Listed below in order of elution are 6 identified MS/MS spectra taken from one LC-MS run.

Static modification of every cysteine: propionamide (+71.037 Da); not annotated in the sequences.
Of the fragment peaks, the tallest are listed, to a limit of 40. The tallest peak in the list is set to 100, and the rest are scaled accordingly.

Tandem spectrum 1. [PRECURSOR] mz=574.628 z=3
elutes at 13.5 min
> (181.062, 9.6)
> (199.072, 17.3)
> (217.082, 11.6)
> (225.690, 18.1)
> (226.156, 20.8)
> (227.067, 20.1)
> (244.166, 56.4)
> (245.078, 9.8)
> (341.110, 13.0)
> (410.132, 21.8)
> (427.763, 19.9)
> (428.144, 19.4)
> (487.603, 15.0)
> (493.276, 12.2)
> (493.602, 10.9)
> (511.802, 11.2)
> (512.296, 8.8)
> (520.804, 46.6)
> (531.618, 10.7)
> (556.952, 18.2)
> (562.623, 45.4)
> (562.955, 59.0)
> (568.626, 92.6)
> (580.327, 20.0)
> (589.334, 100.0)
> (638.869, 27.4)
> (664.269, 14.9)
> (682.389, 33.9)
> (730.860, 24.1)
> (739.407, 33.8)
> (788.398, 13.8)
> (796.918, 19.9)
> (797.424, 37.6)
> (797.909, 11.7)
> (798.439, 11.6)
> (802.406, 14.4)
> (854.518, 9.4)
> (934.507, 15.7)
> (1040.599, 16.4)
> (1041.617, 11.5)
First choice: EDNSVHWTRPQKPK (99%)
Intensity explained: 72%; Precursor neutral mass: 1720.862 Da; Stretches of unproven order: T8-K12
Peak labels:
a2	217.08
y2-H2O	226.16
b2-H2O	227.07
y2	244.17
b2	245.08
b3-H2O	341.11
y7++	427.76
b4-H2O	428.14
y12+++	493.28
y8-H2O++	511.80
y8-NH3++	512.30
y8++	520.80
y13+++	531.62
precursor-H2O+++	568.63
y9-H2O++	580.33
y9++	589.33
y10++	638.87
b6-H2O	664.27
y11++	682.39
b12-H2O++	730.86
y12++	739.41
b13++	788.40
y13++	796.92
y13++ isotope	797.42
y7	854.52
y8	1040.60

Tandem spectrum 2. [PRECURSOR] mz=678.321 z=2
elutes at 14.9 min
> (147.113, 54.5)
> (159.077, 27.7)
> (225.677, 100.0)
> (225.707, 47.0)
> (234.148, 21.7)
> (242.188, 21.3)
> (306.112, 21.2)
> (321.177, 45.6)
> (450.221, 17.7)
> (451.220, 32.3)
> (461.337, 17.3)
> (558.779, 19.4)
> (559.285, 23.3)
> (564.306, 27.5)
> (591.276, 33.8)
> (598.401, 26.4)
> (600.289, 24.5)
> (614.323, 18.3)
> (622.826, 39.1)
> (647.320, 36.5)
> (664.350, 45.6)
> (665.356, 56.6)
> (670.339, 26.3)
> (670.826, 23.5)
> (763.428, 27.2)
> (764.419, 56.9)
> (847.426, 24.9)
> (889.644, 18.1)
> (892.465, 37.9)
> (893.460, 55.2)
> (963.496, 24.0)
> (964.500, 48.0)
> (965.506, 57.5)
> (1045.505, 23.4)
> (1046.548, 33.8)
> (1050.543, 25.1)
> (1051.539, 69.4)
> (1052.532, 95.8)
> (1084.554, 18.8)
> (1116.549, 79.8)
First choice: TGM(+15.99)SAEVTIESSK (99%)
Intensity explained: 26%; Precursor neutral mass: 1354.627 Da; Stretches of unproven order: T1-G2, T8-I9
Peak labels:
y1	147.11
b2	159.08
y2	234.15
b3	306.11
y3	321.18
y4	450.22
y6-NH3	647.32
y6	664.35
y7	763.43
y8	892.47
y9	963.50
y10	1050.54

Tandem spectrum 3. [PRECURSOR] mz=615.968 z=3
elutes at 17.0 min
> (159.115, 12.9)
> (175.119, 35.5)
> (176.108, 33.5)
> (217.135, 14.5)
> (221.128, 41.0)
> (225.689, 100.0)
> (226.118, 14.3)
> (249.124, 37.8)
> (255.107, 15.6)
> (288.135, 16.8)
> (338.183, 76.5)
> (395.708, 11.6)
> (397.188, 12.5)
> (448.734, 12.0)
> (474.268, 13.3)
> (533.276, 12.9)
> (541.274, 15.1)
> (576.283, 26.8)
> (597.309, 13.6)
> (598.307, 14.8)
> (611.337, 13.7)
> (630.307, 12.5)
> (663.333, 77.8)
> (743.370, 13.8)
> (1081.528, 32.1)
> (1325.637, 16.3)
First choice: FTGSQPFGQGVEHAAANK (90%)
Intensity explained: 31%; Precursor neutral mass: 1844.882 Da; Stretches of unproven order: F1-T2, G3-Q5, P6-F7, G8-Q9, G10-H13, A14-K18
Peak labels:
a2	221.13
b2	249.12
b3-H2O	288.14
y9++	448.73
y5	474.27
y11++	541.27
y13++	663.33

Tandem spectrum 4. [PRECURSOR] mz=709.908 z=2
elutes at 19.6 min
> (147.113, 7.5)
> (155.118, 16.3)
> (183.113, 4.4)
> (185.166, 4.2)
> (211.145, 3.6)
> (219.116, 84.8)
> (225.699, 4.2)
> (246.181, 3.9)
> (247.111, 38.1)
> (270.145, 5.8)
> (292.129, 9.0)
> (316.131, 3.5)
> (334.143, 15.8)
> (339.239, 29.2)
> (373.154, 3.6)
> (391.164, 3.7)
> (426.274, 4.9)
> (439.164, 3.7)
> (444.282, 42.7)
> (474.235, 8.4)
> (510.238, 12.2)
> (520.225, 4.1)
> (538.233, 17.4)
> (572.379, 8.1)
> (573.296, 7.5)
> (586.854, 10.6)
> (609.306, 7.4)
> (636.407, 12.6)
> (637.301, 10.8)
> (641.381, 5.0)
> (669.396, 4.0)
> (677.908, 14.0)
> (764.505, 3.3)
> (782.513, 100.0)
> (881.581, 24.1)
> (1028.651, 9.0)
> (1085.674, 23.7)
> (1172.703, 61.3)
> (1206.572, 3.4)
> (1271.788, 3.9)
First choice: M(+15.99)VSGFVPLKPTVK (99%)
Intensity explained: 92%; Precursor neutral mass: 1417.801 Da; Stretches of unproven order: M1-V2, P7-L8, P10-T11
Peak labels:
y1	147.11
b2-CH4SO	183.11
PL internal	211.15
a2	219.12
y2	246.18
b2	247.11
b3-CH4SO	270.15
SGF internal	292.13
b3-H2O	316.13
b3	334.14
PLK internal	339.24
b4-H2O	373.15
b4	391.16
y4-H2O	426.27
y4	444.28
b5-CH4SO	474.24
a5	510.24
b5-H2O	520.23
b5	538.23
y5	572.38
y11++	586.85
a6	609.31
PLKPTV internal	636.41
b6	637.30
precursor-CH4SO++	677.91
y7-H2O	764.51
y7	782.51
y8	881.58
y9	1028.65
y10	1085.67
y11	1172.70

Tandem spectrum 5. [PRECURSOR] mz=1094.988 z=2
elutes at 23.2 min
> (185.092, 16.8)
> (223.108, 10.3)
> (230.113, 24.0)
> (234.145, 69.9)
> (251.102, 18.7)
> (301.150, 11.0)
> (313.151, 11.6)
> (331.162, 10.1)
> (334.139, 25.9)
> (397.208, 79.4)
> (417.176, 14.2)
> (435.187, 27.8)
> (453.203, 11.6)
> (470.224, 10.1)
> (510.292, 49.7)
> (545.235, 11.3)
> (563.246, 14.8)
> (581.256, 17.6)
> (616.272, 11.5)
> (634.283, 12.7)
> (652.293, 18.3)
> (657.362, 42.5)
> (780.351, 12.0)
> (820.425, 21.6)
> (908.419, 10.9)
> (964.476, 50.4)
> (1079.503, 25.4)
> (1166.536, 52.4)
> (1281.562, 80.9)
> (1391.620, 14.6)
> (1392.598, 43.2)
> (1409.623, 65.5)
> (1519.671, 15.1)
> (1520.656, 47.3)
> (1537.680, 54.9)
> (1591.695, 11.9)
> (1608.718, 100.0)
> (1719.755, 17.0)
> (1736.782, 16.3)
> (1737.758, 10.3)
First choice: YSTTQAQQDSDGSYFLYSK (99%)
Intensity explained: 92%; Precursor neutral mass: 2187.961 Da; Stretches of unproven order: Y1-S2, G12-S13, S18-K19
Peak labels:
a2	223.11
TQ internal	230.11
y2	234.15
b2	251.10
TQA internal	301.15
TTQ-H2O internal	313.15
TTQ internal	331.16
b3-H2O	334.14
y3	397.21
b4-H2O	435.19
y4	510.29
b5-H2O	563.25
b5	581.26
b6-H2O	634.28
b6	652.29
y5	657.36
b7	780.35
y6	820.43
y8	964.48
y9	1079.50
y10	1166.54
y11	1281.56
y12-H2O	1391.62
y12-NH3	1392.60
y12	1409.62
y13-H2O	1519.67
y13-NH3	1520.66
y13	1537.68
y14-NH3	1591.70
y14	1608.72
y15-NH3	1719.76
y15	1736.78

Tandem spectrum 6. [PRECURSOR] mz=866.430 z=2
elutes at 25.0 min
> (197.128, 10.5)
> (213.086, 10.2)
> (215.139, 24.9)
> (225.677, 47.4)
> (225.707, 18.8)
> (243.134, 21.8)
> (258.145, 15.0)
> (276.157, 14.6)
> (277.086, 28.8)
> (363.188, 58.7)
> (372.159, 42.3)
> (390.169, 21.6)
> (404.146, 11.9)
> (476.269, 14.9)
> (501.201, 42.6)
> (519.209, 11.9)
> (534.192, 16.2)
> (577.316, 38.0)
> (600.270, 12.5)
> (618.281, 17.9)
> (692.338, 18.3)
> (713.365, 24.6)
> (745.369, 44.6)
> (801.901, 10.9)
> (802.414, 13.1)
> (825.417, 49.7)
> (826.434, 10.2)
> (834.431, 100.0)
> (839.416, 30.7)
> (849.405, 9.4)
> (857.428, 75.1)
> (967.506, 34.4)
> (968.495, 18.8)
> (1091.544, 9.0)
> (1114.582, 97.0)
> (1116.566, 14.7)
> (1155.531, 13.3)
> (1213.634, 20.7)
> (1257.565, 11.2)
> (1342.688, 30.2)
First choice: ELM(+15.99)EVFKFDTISEK (99%)
Intensity explained: 78%; Precursor neutral mass: 1730.845 Da; Stretches of unproven order: E13-K14
Peak labels:
a2	215.14
b2	243.13
y2-H2O	258.15
y2	276.16
M(+15.99)E internal	277.09
y3	363.19
b3-H2O	372.16
b3	390.17
y4	476.27
b4-H2O	501.20
b4	519.21
y5	577.32
b5-H2O	600.27
b5	618.28
y6	692.34
y12-CH4SO++	713.37
y12++	745.37
y13++	801.90
precursor-CH4SO++	834.43
y7	839.42
precursor-H2O++	857.43
y8	967.51
b9-CH4SO	1091.54
y9	1114.58
b9	1155.53
y10	1213.63
y11	1342.69

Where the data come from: For digestion, trypsin was used. Precursors were fragmented using HCD; instrument: Orbitrap Exploris 240.